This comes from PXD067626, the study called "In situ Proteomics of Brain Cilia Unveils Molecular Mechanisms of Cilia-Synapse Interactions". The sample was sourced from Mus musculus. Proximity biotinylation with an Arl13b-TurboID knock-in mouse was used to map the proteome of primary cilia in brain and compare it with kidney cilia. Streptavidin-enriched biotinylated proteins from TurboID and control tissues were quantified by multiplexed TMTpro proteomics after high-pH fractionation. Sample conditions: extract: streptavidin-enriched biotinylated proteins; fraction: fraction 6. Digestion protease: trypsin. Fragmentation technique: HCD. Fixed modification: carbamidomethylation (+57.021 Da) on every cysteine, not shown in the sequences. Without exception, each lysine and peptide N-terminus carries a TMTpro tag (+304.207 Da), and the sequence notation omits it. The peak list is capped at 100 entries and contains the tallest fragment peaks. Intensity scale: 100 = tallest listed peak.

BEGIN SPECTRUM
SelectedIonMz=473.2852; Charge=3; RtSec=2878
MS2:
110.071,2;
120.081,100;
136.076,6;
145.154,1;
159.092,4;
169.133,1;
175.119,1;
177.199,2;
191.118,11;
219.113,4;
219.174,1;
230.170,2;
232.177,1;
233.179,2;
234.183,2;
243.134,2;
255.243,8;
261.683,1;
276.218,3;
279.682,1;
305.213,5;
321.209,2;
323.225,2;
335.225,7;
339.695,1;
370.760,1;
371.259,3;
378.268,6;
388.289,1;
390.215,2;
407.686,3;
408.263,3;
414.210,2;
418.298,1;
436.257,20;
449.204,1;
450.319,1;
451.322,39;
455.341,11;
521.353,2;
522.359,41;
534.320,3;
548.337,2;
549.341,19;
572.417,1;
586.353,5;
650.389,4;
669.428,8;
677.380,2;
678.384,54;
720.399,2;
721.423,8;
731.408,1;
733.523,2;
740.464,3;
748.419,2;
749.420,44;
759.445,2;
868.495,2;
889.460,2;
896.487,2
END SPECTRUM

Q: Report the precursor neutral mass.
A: Take the m/z, subtract 1.00728, multiply what remains by 3, and you get 1416.834 Da.

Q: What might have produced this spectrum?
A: MLEAFAK (prob. 0.98)

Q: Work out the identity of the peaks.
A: 120.08 (imm. F), 191.12 (int. AF-28), 219.11 (int. AF), 243.13 (int. LE), 261.68 (y(2)^2), 305.21 (intact tag), 408.26 (a(1)), 436.26 (b(1)), 451.32 (y(1)), 522.36 (y(2)), 549.34 (b(2)), 650.39 (a(3)), 669.43 (y(3)), 678.38 (b(3)), 721.42 (a(4)), 731.41 (b(4)-18), 740.46 (y(4)), 749.42 (b(4)), 868.50 (a(5)), 896.49 (b(5))

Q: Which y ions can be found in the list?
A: y1, y2, y3 and y4.

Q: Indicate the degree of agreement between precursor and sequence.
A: We calculate m/z 473.2838, so the error is +2.9 ppm.

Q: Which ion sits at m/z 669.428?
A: The peak at m/z 669.428 is the ion y(3), which here means the last 3 residues (FAK), charge 1+.